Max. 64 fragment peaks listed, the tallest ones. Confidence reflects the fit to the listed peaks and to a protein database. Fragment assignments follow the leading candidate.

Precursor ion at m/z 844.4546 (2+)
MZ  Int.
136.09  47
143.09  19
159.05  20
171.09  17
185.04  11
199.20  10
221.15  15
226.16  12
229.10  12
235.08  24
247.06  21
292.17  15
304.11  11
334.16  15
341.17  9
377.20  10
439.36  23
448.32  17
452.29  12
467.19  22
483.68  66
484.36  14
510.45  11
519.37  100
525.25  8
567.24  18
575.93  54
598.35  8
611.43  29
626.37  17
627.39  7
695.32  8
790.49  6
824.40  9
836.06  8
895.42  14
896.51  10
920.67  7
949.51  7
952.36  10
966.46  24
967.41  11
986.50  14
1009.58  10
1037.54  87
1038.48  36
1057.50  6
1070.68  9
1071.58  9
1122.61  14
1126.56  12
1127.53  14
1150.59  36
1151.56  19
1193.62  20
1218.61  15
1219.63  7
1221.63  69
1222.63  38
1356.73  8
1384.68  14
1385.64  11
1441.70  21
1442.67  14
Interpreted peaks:
| m/z | ion |
|---|---|
| 136.09 | immonium Y |
| 229.10 | y2-H2O |
| 247.06 | y2 |
| 304.11 | y3 |
| 448.32 | b8++ |
| 467.19 | y4 |
| 483.68 | b9++ |
| 519.37 | b10++ |
| 575.93 | b11++ |
| 598.35 | a5 |
| 611.43 | b12++ |
| 626.37 | b5 |
| 627.39 | b5 13C |
| 695.32 | a6 |
| 824.40 | b7 |
| 895.42 | b8 |
| 896.51 | b8 13C |
| 949.51 | b9-NH3 |
| 966.46 | b9 |
| 967.41 | b9 13C |
| 1037.54 | b10 |
| 1038.48 | b10 13C |
| 1122.61 | a11 |
| 1150.59 | b11 |
| 1151.56 | b11 13C |
| 1193.62 | a12 |
| 1221.63 | b12 |
| 1222.63 | b12 13C |
| 1356.73 | a13 |
| 1384.68 | b13 |
| 1385.64 | b13 13C |
| 1441.70 | b14 |
| 1442.67 | b14 13C |
Candidate peptides:
- RIINEPTAAALAYGLD (confidence 35%)
- RIINEPTAAAIAYGLD (confidence 30%)
- RLLNEPTAAAIAYGLD (confidence 30%)
The sequence fits with Ile and with Leu.
Measured neutral mass: 1686.895 Da

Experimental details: Digestion of the proteins employed trypsin. The spectra come from Orbitrap Fusion, and fragmentation was by HCD. Fragment m/z values are accurate only to about 0.5.